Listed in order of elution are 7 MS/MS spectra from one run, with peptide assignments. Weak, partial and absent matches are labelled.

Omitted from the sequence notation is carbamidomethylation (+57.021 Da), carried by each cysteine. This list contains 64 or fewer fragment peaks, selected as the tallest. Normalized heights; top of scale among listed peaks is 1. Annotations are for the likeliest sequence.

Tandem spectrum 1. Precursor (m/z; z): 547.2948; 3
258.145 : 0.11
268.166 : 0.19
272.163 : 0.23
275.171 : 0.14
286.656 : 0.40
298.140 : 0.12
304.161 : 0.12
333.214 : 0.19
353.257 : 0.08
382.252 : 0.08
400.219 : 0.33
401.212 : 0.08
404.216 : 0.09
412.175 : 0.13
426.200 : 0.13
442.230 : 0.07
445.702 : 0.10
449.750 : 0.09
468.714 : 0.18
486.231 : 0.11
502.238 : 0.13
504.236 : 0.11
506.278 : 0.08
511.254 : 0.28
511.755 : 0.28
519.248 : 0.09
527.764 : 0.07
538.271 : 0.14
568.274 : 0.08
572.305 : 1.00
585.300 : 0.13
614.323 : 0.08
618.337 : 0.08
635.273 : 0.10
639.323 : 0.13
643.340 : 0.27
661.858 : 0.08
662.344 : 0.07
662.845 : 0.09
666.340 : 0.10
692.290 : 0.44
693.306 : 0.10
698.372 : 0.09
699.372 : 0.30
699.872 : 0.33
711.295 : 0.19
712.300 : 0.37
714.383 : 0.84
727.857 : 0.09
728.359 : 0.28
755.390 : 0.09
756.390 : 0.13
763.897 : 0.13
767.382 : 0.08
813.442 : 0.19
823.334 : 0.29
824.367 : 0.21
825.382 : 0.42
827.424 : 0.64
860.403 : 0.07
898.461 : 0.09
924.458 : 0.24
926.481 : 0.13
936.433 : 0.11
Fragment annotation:
m/z 258.145: y2-NH3+
m/z 272.163: a3+
m/z 275.171: y2+
m/z 286.656: y5++
m/z 298.140: internal PAE
m/z 404.216: y3+
m/z 426.200: internal PAEQ
m/z 572.305: y5+
m/z 614.323: b6+
m/z 643.340: y6+
m/z 661.858: y13-H2O++
m/z 662.344: y13-NH3++
m/z 662.845: y13-NH3++ isotope
m/z 699.372: y14++
m/z 699.872: y14++ isotope
m/z 714.383: y7+
m/z 728.359: b7+
m/z 755.390: y15-NH3++
m/z 763.897: y15++
m/z 813.442: y8+
m/z 827.424: b8+
m/z 926.481: b9+
Best match: LEGGEKNVVAAPAEQK
ID confidence: almost certain, 99%
Bonds covered: 10 of 15 | From protein: Dihydrolipoamide acetyltransferase component of pyruvate dehydrogenase complex (MXAN_4217, Q1D4N1)

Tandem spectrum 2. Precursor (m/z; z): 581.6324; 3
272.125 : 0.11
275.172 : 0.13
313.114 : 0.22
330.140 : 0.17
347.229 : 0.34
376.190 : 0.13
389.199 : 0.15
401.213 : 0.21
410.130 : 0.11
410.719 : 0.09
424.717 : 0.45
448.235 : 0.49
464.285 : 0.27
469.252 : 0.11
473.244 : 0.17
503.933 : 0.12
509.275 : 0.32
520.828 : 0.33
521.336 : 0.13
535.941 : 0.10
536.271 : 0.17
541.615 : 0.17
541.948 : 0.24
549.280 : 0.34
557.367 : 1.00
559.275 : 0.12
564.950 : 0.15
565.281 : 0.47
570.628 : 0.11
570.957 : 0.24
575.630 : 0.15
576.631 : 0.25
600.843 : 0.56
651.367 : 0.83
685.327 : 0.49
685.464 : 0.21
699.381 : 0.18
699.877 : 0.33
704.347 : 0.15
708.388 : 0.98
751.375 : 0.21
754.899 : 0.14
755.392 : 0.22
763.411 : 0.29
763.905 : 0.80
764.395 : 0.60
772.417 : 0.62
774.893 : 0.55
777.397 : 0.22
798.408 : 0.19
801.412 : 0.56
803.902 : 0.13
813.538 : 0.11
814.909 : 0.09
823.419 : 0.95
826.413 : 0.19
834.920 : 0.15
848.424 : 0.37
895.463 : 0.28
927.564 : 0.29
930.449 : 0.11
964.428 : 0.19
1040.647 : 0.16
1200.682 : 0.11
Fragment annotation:
m/z 272.125: internal AEA
m/z 275.172: y3+
m/z 389.199: b7++
m/z 424.717: b8++
m/z 448.235: y9++
m/z 469.252: y5+
m/z 473.244: b9++
m/z 549.280: y16+++
m/z 575.630: p-H2O+++
m/z 685.327: y7+
m/z 774.893: y15++
m/z 798.408: y8+
m/z 814.909: y16-NH3++
m/z 823.419: y16++
m/z 848.424: b8+
m/z 895.463: y9+
Best match: PPPREAEAPLSEGHGAK
ID confidence: almost certain, 99%
Bonds covered: 8 of 16 | From protein: Response regulator/GGDEF domain protein (MXAN_5340, Q1D1I3)

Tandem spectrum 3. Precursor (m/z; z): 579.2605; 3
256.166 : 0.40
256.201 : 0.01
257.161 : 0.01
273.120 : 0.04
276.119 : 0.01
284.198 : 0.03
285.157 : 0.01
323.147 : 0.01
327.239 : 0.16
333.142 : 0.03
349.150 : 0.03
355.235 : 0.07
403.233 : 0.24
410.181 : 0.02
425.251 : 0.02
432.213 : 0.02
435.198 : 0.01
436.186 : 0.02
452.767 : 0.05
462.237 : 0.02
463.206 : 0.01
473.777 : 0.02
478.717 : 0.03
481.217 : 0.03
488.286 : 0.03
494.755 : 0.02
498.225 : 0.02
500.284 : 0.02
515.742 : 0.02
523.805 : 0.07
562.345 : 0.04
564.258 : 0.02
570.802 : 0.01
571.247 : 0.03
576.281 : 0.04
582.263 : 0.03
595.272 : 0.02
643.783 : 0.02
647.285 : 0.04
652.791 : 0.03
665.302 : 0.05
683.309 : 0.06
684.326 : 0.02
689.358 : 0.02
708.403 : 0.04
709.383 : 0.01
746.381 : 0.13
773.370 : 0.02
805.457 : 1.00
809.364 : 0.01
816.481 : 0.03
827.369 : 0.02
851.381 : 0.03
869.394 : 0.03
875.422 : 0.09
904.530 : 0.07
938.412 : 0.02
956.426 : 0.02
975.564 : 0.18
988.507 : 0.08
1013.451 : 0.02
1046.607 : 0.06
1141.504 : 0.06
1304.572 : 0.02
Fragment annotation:
m/z 276.119: y3+
m/z 323.147: b3+
m/z 333.142: y4+
m/z 410.181: b4+
m/z 432.213: y5+
m/z 435.198: b8++
m/z 463.206: b5-H2O+
m/z 478.717: b9++
m/z 481.217: b5+
m/z 498.225: b10-H2O++
m/z 564.258: b6-H2O+
m/z 571.247: b11++
m/z 582.263: b6+
m/z 595.272: y6+
m/z 643.783: b12-H2O++
m/z 652.791: b12++
m/z 665.302: b7-H2O+
m/z 683.309: b7+
m/z 851.381: b8-H2O+
m/z 869.394: b8+
m/z 938.412: b9-H2O+
m/z 956.426: b9+
m/z 1013.451: b10+
m/z 1141.504: b11+
m/z 1304.572: b12+
Best match: NAHSATTWSGQYVGGAE
ID confidence: almost certain, 99%
Bonds covered: 12 of 16 | From protein: Streptavidin (P22629)

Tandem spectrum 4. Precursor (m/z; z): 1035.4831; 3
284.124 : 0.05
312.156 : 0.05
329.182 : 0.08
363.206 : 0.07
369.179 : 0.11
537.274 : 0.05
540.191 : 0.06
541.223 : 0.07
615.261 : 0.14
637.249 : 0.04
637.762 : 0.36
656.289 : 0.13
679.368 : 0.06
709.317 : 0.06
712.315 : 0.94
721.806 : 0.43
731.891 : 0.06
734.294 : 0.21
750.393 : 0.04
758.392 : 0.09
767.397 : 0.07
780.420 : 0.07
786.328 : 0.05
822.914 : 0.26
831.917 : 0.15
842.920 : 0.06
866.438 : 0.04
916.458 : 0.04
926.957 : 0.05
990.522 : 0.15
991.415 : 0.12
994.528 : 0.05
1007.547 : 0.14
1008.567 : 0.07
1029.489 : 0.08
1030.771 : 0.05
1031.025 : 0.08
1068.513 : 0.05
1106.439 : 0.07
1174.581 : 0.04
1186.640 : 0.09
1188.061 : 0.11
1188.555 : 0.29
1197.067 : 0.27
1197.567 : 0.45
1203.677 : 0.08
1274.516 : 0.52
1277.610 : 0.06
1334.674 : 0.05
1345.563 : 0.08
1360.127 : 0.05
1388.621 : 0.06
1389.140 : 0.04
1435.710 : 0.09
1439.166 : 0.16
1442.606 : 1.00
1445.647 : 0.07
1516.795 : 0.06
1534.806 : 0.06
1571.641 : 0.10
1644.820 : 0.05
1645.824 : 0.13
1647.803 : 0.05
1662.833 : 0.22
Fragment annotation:
m/z 284.124: internal PAD
m/z 312.156: b3-NH3+
m/z 329.182: b3+
m/z 363.206: internal PPPA
m/z 369.179: b4-NH3+
m/z 537.274: b6-NH3+
m/z 615.261: y6+
m/z 679.368: b14-H2O++
m/z 712.315: y7+
m/z 731.891: b15++
m/z 758.392: b16-H2O++
m/z 767.397: b16++
m/z 822.914: b17-H2O++
m/z 831.917: b17++
m/z 990.522: b10-NH3+
m/z 991.415: y10+
m/z 1007.547: b10+
m/z 1029.489: p-H2O+++
m/z 1106.439: y11+
m/z 1186.640: b12-NH3+
m/z 1188.061: b25-H2O++
m/z 1188.555: b25-NH3++
m/z 1197.067: b25++
m/z 1197.567: b25++ isotope
m/z 1203.677: b12+
m/z 1274.516: y13+
m/z 1345.563: y14+
m/z 1360.127: y28++
m/z 1388.621: y29++
m/z 1439.166: y30++
m/z 1442.606: y15+
m/z 1571.641: y16+
m/z 1644.820: b17-H2O+
m/z 1645.824: b17-NH3+
m/z 1662.833: b17+
Best match: QVTGPADKPLPVGDSAEPAPADGAEPPPASED + a sodium ion in place of a proton (+21.982 Da) (site open)
ID confidence: about even, 40%

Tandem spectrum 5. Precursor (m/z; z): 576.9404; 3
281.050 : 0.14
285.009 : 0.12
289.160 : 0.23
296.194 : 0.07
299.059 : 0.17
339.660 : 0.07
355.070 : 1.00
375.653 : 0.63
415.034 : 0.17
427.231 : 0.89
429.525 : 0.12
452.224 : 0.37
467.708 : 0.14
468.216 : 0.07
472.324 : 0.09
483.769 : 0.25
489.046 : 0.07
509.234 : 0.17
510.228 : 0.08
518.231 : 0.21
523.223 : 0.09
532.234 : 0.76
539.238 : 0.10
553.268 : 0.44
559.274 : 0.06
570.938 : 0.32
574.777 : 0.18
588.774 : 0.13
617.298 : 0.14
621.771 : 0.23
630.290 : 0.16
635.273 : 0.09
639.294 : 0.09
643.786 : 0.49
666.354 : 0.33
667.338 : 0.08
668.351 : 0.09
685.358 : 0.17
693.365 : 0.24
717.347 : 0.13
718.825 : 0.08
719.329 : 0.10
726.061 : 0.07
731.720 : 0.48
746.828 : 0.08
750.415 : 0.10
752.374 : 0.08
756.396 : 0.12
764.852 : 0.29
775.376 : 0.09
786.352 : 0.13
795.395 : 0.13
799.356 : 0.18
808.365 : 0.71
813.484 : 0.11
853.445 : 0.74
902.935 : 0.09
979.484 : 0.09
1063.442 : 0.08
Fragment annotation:
m/z 289.160: y3+
m/z 296.194: b3-H2O+
m/z 452.224: y4+
m/z 553.268: y5+
m/z 570.938: p-H2O+++
m/z 635.273: y12-NH3++
m/z 643.786: y12++
m/z 666.354: y6+
m/z 764.852: y14++
m/z 795.395: y7+
m/z 799.356: y15-H2O++
m/z 808.365: y15++
Best match: LSLEPGDLAELTYGGR and a calcium ion in place of two protons (+37.947 Da), position not fixed by the fragments
ID confidence: highly likely, 90%
From protein: Molybdopterin oxidoreductase, iron-sulfur binding subunit (MXAN_6079, Q1CZF9)

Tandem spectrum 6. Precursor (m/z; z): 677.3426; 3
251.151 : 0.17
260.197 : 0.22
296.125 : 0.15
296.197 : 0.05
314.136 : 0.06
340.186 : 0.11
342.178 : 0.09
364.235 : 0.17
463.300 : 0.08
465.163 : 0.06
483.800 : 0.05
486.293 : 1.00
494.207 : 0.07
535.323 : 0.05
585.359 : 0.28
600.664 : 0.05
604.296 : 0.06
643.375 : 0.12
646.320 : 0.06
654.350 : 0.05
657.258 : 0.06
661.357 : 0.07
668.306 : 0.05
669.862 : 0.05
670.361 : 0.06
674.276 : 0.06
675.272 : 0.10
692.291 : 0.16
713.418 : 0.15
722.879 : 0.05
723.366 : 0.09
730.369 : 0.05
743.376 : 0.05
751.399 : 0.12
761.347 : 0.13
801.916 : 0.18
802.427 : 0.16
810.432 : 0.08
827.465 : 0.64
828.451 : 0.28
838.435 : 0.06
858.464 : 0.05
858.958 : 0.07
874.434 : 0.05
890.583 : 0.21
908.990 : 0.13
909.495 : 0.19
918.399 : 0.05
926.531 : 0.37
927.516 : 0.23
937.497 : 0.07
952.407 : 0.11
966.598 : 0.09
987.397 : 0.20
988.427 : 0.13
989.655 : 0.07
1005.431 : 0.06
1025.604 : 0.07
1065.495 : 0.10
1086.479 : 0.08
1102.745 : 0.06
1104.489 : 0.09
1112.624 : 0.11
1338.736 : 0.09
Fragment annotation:
m/z 260.197: y2+
m/z 296.125: internal SPE-H2O
m/z 314.136: internal SPE
m/z 340.186: internal PEL
m/z 342.178: internal VNQ
m/z 486.293: y4+
m/z 585.359: y5+
m/z 661.357: y12-NH3++
m/z 669.862: y12++
m/z 670.361: y12++ isotope
m/z 674.276: b6-H2O+
m/z 675.272: b6-NH3+
m/z 692.291: b6+
m/z 713.418: y6+
m/z 810.432: y7-NH3+
m/z 827.465: y7+
m/z 909.495: y8-NH3+
m/z 918.399: b8+
m/z 926.531: y8+
m/z 987.397: b9-H2O+
m/z 1005.431: b9+
m/z 1025.604: y9+
m/z 1086.479: b10-H2O+
m/z 1104.489: b10+
m/z 1112.624: y10+
m/z 1338.736: y12+
Best match: N[Deamidated]LNDFSPESVVNQVPELK
ID confidence: about even, 50%
Could also be: NLN[Deamidated]DFSPESVVNQVPELK (less likely, 35%)
The peaks do not settle the modification site.
From protein: Type VI secretion system-associated protein (MXAN_4807, Q1D305)

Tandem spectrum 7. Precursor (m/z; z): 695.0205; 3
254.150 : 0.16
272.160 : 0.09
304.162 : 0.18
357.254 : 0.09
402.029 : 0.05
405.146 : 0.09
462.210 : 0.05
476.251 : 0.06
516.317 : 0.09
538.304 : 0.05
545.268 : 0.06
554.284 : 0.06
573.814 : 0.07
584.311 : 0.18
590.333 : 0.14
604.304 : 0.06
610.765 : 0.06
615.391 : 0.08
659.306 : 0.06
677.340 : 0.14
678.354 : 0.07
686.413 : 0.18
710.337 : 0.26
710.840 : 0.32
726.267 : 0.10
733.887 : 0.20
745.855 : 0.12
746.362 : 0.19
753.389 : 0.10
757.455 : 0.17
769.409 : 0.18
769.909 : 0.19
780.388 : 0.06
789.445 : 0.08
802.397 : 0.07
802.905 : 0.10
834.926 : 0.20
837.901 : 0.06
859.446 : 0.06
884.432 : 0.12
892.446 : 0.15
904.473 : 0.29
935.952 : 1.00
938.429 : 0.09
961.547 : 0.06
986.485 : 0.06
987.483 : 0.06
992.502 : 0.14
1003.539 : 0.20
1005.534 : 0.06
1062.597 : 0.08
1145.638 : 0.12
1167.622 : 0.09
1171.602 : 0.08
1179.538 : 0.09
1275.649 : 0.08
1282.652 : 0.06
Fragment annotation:
m/z 405.146: internal SDMA
m/z 516.317: y5+
m/z 615.391: y6+
m/z 677.340: y14++
m/z 686.413: y7+
m/z 733.887: y15++
m/z 757.455: y8+
m/z 769.409: y16++
m/z 769.909: y16++ isotope
m/z 834.926: y17++
m/z 892.446: y18++
m/z 935.952: y19++
m/z 938.429: b9+
m/z 961.547: y10+
m/z 992.502: y20++
m/z 1145.638: y12+
m/z 1179.538: b12+
m/z 1282.652: y13+
Best match: VLSDMAIADPSGFAAVANIAK, carrying a sodium ion in place of a proton (+21.982 Da) at an undetermined site
ID confidence: highly likely, 90%
From protein: Large ribosomal subunit protein bL20 (rplT, Q1D6E1)

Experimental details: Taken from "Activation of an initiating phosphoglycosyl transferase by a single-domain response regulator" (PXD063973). The sample is from Myxococcus xanthus DK 1622. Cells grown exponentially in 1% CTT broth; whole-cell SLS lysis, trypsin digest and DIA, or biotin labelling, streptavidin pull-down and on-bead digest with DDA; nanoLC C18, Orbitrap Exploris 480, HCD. Sample conditions: strain: DK1622 background; material: cells. The sample was digested using trypsin. For these measurements the instrument was Orbitrap Exploris 480 and fragmentation was done by HCD.